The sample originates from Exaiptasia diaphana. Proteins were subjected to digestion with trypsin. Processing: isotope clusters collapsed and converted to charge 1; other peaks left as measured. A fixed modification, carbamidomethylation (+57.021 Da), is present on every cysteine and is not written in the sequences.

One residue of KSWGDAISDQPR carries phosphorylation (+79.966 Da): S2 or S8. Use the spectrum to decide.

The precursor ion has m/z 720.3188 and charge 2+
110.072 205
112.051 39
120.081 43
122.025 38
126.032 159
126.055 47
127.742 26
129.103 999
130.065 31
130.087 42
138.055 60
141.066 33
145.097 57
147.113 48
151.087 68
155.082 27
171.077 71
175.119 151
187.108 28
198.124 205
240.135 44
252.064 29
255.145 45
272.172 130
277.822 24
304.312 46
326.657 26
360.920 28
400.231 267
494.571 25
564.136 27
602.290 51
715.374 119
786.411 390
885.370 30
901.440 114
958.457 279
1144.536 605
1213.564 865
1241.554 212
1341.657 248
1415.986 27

S2 is the modified position, so the peptide reads KS[+79.9663]WGDAISDQPR. y7 at 786.411, y9 at 958.457 and y10 at 1144.536 can be explained by S2 but not by S8.

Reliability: near certain
Fragment ions:
175.12: y1
198.12: b2-H3PO4
255.15: y2-NH3
272.17: y2
400.23: y3
602.29: y5
715.37: y6
786.41: y7
901.44: y8
958.46: y9
1144.54: y10
1213.56: y11-H3PO4